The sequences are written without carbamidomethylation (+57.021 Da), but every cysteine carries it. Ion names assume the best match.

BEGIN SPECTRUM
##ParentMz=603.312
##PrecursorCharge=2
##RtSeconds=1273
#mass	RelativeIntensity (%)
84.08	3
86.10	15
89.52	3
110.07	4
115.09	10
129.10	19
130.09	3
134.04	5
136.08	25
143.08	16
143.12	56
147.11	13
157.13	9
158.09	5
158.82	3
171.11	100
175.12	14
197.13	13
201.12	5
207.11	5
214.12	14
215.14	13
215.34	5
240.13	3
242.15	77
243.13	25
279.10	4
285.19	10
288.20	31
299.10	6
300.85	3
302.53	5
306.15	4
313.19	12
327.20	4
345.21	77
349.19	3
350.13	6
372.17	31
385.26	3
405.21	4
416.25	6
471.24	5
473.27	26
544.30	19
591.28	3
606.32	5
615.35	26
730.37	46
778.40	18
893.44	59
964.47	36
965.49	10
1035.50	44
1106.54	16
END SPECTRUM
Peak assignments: 147.11 y1 +K, 345.21 y3 +PT, 416.25 y4 +A, 473.27 y5 +G, 544.30 y6 +A, 615.35 y7 +A, 730.37 y8 +D, 893.44 y9 +Y, 964.47 y10 +A, 1035.50 y11 +A, 1106.54 y12 +A, 171.11 b2 +VA, 242.15 b3 +A, 313.19 b4 +A, 591.28 b6 +YD, 129.10 y1-H2O, 130.09 y1-NH3, 327.20 y3-H2O, 143.12 a2, 285.19 a4, 115.09 int(AA-CO), 143.08 int(AA), 214.12 int(AAA), 279.10 int(YD), 350.13 int(AYD), 84.08 Imm-K-NH3, 136.08 Imm-Y
Rank 1: VAAAYDAAGAPTK - near certain
Modified residues: none
Molecular formula: C53H84N14O18
Measured neutral mass: 1204.609 Da

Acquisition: The material is from Frankia alni. The digestion used trypsin. MS used: Q Exactive HF.